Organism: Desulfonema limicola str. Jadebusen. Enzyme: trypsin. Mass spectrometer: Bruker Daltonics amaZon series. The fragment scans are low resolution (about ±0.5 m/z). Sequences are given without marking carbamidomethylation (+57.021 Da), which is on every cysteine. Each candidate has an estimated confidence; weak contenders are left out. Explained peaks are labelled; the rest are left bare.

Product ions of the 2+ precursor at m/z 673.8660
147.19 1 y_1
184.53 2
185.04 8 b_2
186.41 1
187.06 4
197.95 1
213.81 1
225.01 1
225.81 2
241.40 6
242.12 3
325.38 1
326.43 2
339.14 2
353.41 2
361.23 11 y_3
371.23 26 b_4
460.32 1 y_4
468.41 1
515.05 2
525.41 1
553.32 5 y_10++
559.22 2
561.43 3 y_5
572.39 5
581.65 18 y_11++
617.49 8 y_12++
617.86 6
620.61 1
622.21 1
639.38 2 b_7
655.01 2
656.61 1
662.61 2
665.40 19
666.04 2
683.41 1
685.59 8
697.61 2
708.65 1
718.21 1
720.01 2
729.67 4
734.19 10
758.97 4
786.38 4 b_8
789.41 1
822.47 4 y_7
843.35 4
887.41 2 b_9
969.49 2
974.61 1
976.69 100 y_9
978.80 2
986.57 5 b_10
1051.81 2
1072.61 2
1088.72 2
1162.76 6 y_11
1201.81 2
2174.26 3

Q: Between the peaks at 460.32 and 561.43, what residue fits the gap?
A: The separation is 101.11, consistent with threonine (T) at residue mass 101.05.

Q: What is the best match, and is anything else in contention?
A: IAGEPGNFTVTLK
Confidence: 0.99
Also possible: none found

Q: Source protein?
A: Quinone interacting membrane bound oxidoreductase, subunit B (qmoB, A0A975GFQ6), residues 231 to 243.

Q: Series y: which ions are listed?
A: y1, y3, y4, y5, y7, y9, y10, y11 and y12.

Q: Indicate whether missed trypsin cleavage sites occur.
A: Count: 0.

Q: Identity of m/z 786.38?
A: Assignment for m/z 786.38: b_8, i.e. the first 8 residues (IAGEPGNF), charge 1+.